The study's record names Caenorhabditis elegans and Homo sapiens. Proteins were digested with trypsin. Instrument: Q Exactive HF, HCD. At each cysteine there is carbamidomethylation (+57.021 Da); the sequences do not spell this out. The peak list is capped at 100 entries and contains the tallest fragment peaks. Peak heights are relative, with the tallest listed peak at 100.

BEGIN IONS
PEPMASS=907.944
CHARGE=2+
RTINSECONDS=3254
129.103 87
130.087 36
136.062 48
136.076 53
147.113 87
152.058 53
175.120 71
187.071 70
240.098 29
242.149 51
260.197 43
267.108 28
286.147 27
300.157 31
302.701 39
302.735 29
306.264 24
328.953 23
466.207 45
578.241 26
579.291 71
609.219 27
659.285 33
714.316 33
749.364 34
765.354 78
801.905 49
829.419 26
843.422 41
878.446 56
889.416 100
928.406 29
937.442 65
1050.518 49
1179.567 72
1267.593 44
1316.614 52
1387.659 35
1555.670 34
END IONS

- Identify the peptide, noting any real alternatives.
  GELQAHEITSSNCQIK [99%]

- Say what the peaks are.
  y1-H2O = 129.103, y1-NH3 = 130.087, y1 = 147.113, b2 = 187.071, internal LQ = 242.149, y2 = 260.197, internal HE = 267.108, b3 = 300.157, internal QAHE = 466.207, b13++ = 714.316, y6 = 749.364, b7 = 765.354, b8 = 878.446, y8 = 937.442, y9 = 1050.518, y10 = 1179.567, b12 = 1267.593, y11 = 1316.614, y12 = 1387.659, b14 = 1555.670

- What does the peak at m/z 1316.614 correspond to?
  m/z 1316.614 is identified as y11, representing the last 11 residues (HEITSSNCQIK), charge 1+.

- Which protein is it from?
  Cystatin cpi-2 (cpi-2, G5ECM9, Caenorhabditis elegans), residues 91 to 106.